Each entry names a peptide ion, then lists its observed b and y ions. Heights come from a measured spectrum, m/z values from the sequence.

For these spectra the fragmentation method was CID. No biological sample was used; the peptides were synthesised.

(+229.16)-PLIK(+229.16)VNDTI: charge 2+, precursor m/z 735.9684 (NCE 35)
BEGIN PEAKS
• 440.31	5 "b2"
• 455.83	7 "b4^2+"
• 505.36	6 "b5^2+"
• 553.39	5 "b3"
• 562.38	7 "b6^2+"
• 619.90	100 "b7^2+"
• 670.42	17 "b8^2+"
• 910.65	1 "b4"
• 918.55	6 "y6"
• 1009.72	2 "b5"
• 1031.63	3 "y7"
• 1144.71	1 "y8"
END PEAKS

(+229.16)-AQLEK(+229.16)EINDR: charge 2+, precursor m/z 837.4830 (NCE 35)
BEGIN PEAKS
• 290.15	2 "y2"
• 301.21	7 "b1"
• 404.19	1 "y3"
• 429.27	12 "b2"
• 502.29	5 "y6^2+"
• 517.27	16 "y4"
• 542.35	6 "b3"
• 566.81	1 "y7^2+"
• 579.35	12 "b6^2+"
• 623.35	3 "y8^2+"
• 635.89	6 "b7^2+"
• 646.32	4 "y5"
• 671.39	24 "b4"
• 687.38	6 "y9^2+"
• 692.91	10 "b8^2+"
• 750.43	100 "b9^2+"
• 1003.57	24 "y6"
• 1028.65	7 "b5"
• 1132.62	8 "y7"
• 1157.69	21 "b6"
• 1245.70	5 "y8"
• 1270.78	6 "b7"
• 1373.76	6 "y9"
• 1384.82	4 "b8"
• 1499.85	62 "b9"
END PEAKS

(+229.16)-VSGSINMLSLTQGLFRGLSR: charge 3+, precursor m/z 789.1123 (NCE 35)
BEGIN PEAKS
• 262.15	1 "y2"
• 329.24	13 "b1"
• 368.22	2 "y6^2+"
• 375.24	1 "y3"
• 416.27	7 "b2"
• 424.76	1 "y7^2+"
• 432.26	13 "y4"
• 453.27	2 "y8^2+"
• 473.29	8 "b3"
• 517.30	2 "y9^2+"
• 560.32	17 "b4"
• 567.82	5 "y10^2+"
• 588.36	4 "y5"
• 624.36	9 "y11^2+"
• 667.88	13 "y12^2+"
• 673.41	19 "b5"
• 724.42	11 "y13^2+"
• 735.43	14 "y6"
• 846.96	12 "y15^2+"
• 848.51	3 "y7"
• 903.51	9 "y16^2+"
• 905.53	3 "y8"
• 918.49	26 "b7"
• 947.02	5 "y17^2+"
• 967.54	16 "b16^2+"
• 975.53	27 "y18^2+"
• 996.05	10 "b17^2+"
• 1019.05	100 "y19^2+"
• 1031.58	14 "b8"
• 1033.59	4 "y9"
• 1052.59	14 "b18^2+"
• 1096.11	30 "b19^2+"
• 1118.61	16 "b9"
• 1134.64	4 "y10"
• 1231.69	5 "b10"
• 1332.74	3 "b11"
• 1334.75	3 "y12"
• 1447.84	1 "y13"
END PEAKS

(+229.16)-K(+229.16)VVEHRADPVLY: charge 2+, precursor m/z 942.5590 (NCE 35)
BEGIN PEAKS
• 491.29	1 "y4"
• 587.43	4 "b1"
• 604.39	3 "b6^2+"
• 639.91	2 "b7^2+"
• 686.50	3 "b2"
• 697.42	100 "b8^2+"
• 745.95	2 "b9^2+"
• 785.56	5 "b3"
• 795.48	7 "b10^2+"
• 833.45	2 "y7"
• 852.02	14 "b11^2+"
• 914.61	16 "b4"
• 970.51	9 "y8"
• 1051.67	1 "b5"
• 1099.55	1 "y9"
• 1198.62	1 "y10"
• 1297.69	2 "y11"
• 1393.83	6 "b8"
END PEAKS

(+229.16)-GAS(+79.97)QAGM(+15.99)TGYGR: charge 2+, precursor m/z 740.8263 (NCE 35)
BEGIN PEAKS
• 232.14	4 "y2"
• 287.19	7 "b1"
• 358.23	15 "b2"
• 395.20	8 "y3"
• 452.23	20 "y4"
• 478.72	1 "y9^2+"
• 525.23	8 "b3"
• 553.27	21 "y5"
• 562.22	1 "y10^2+"
• 653.29	9 "b4"
• 700.31	100 "y6"
• 724.32	27 "b5"
• 757.33	32 "y7"
• 781.34	11 "b6"
• 828.37	35 "y8"
• 928.38	9 "b7"
• 956.43	78 "y9"
• 1029.43	4 "b8"
• 1086.45	4 "b9"
• 1123.42	10 "y10"
• 1249.51	10 "b10"
• 1306.53	5 "b11"
END PEAKS

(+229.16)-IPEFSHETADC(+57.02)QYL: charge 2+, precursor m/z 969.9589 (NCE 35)
BEGIN PEAKS
• 343.25	22 "b1"
• 423.22	2 "y3"
• 440.31	1 "b2"
• 535.28	5 "b7^2+"
• 568.74	2 "y9^2+"
• 569.35	8 "b3"
• 583.25	8 "y4"
• 585.80	5 "b8^2+"
• 612.25	4 "y10^2+"
• 621.32	9 "b9^2+"
• 678.84	26 "b10^2+"
• 698.28	2 "y5"
• 716.42	10 "b4"
• 750.31	1 "y12^2+"
• 758.85	15 "b11^2+"
• 769.32	2 "y6"
• 798.84	2 "y13^2+"
• 803.45	8 "b5"
• 822.88	87 "b12^2+"
• 870.37	11 "y7"
• 904.41	100 "b13^2+"
• 940.51	25 "b6"
• 999.41	2 "y8"
• 1069.55	23 "b7"
• 1136.47	6 "y9"
• 1170.60	7 "b8"
• 1223.50	6 "y10"
• 1241.64	13 "b9"
• 1356.66	21 "b10"
• 1370.57	2 "y11"
• 1516.69	4 "b11"
• 1596.66	20 "y13"
END PEAKS

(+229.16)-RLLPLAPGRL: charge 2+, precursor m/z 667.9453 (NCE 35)
BEGIN PEAKS
• 386.27	11 "b1"
• 442.28	7 "y4"
• 447.31	4 "b6^2+"
• 495.84	4 "b7^2+"
• 499.36	4 "b2"
• 524.35	4 "b8^2+"
• 602.40	100 "b9^2+"
• 723.45	15 "y7"
• 822.58	7 "b5"
• 836.54	15 "y8"
• 893.61	30 "b6"
• 949.62	26 "y9"
• 1047.69	4 "b8"
END PEAKS

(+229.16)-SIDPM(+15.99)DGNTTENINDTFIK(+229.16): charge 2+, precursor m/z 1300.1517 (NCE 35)
BEGIN PEAKS
• 376.28	4 "y1"
• 430.29	6 "b2"
• 489.36	6 "y2"
• 545.31	100 "b3"
• 636.43	5 "y3"
• 642.37	2 "b4"
• 737.48	36 "y4"
• 789.40	3 "b5"
• 848.44	1 "y13^2+"
• 852.50	4 "y5"
• 904.43	47 "b6"
• 905.95	13 "y14^2+"
• 961.45	1 "b7"
• 966.55	14 "y6"
• 1028.00	5 "y16^2+"
• 1075.49	3 "b8"
• 1079.63	6 "y7"
• 1085.51	1 "y17^2+"
• 1176.54	5 "b9"
• 1193.67	16 "y8"
• 1277.59	3 "b10"
• 1322.72	6 "y9"
• 1406.63	6 "b11"
• 1423.76	7 "y10"
• 1520.67	2 "b12"
• 1524.81	5 "y11"
• 1633.76	4 "b13"
• 1638.85	3 "y12"
• 1695.88	80 "y13"
• 1747.80	1 "b14"
• 1810.90	5 "y14"
• 1862.83	9 "b15"
• 1963.88	1 "b16"
END PEAKS

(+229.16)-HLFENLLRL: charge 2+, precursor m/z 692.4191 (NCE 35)
BEGIN PEAKS
• 288.20	3 "y2"
• 367.23	31 "b1"
• 378.72	4 "b4^2+"
• 401.29	3 "y3"
• 435.74	41 "b5^2+"
• 452.77	4 "y7^2+"
• 480.31	27 "b2"
• 492.28	29 "b6^2+"
• 514.37	4 "y4"
• 548.82	2 "b7^2+"
• 627.38	100 "b3"
• 628.41	42 "y5"
• 756.42	31 "b4"
• 757.46	20 "y6"
• 870.47	15 "b5"
• 904.53	48 "y7"
• 983.55	15 "b6"
• 1017.61	51 "y8"
• 1096.64	13 "b7"
END PEAKS

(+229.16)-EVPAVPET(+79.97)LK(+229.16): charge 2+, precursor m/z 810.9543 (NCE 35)
BEGIN PEAKS
• 359.21	24 "b1"
• 376.28	21 "y1"
• 448.74	1 "y5^2+"
• 458.28	58 "b2"
• 489.36	46 "y2"
• 555.33	2 "b3"
• 582.32	3 "y8^2+"
• 626.37	18 "b4"
• 631.85	10 "y9^2+"
• 670.37	3 "y3"
• 725.44	100 "b5"
• 799.42	17 "y4"
• 896.47	46 "y5"
• 951.53	11 "b7"
• 995.54	5 "y6"
• 1066.57	20 "y7"
• 1132.55	1 "b8"
• 1163.63	31 "y8"
• 1245.63	3 "b9"
• 1262.70	3 "y9"
END PEAKS

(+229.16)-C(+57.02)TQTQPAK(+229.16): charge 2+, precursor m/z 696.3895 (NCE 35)
BEGIN PEAKS
• 376.28	31 "y1"
• 387.24	1 "y5^2+"
• 390.20	13 "b1"
• 447.31	5 "y2"
• 491.25	15 "b2"
• 544.37	100 "y3"
• 619.31	20 "b3"
• 672.42	8 "y4"
• 720.35	12 "b4"
• 773.47	31 "y5"
• 848.41	72 "b5"
• 901.53	8 "y6"
• 945.47	5 "b6"
• 1002.58	20 "y7"
• 1016.50	13 "b7"
END PEAKS

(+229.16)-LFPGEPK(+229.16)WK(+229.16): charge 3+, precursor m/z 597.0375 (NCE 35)
BEGIN PEAKS
• 188.64	1 "y1^2+"
• 343.25	21 "b1"
• 376.28	7 "y1"
• 460.31	1 "y3^2+"
• 490.32	31 "b2"
• 508.84	100 "y4^2+"
• 562.36	8 "y2"
• 573.36	4 "y5^2+"
• 587.38	1 "b3"
• 601.87	4 "y6^2+"
• 614.38	7 "b7^2+"
• 644.40	3 "b4"
• 650.39	86 "y7^2+"
• 707.42	7 "b8^2+"
• 723.93	27 "y8^2+"
• 773.44	39 "b5"
• 1016.67	4 "y4"
• 1145.71	2 "y5"
• 1299.78	1 "y7"
END PEAKS

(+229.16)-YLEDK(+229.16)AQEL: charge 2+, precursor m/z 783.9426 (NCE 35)
BEGIN PEAKS
• 393.23	20 "b1"
• 506.32	13 "b2"
• 554.33	26 "b5^2+"
• 589.84	19 "b6^2+"
• 635.36	23 "b3"
• 653.87	60 "b7^2+"
• 718.40	87 "b8^2+"
• 750.39	100 "b4"
• 817.50	83 "y5"
• 932.53	23 "y6"
• 1061.57	18 "y7"
• 1107.65	3 "b5"
• 1174.65	22 "y8"
• 1178.68	4 "b6"
• 1306.74	1 "b7"
END PEAKS

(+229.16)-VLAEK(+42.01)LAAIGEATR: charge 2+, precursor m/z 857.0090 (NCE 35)
BEGIN PEAKS
• 276.17	2 "y2"
• 329.24	39 "b1"
• 347.20	24 "y3"
• 359.20	1 "y7^2+"
• 442.32	45 "b2"
• 476.25	5 "y4"
• 498.82	5 "b7^2+"
• 513.36	35 "b3"
• 533.27	33 "y5"
• 534.34	4 "b8^2+"
• 619.39	2 "b10^2+"
• 642.40	40 "b4"
• 646.35	20 "y6"
• 717.39	30 "y7"
• 788.43	56 "y8"
• 812.51	68 "b5"
• 901.51	62 "y9"
• 925.59	56 "b6"
• 996.63	52 "b7"
• 1067.67	60 "b8"
• 1071.62	69 "y10"
• 1180.75	52 "b9"
• 1200.66	62 "y11"
• 1237.77	5 "b10"
• 1271.70	72 "y12"
• 1366.81	8 "b11"
• 1384.78	100 "y13"
• 1437.85	3 "b12"
• 1538.90	6 "b13"
END PEAKS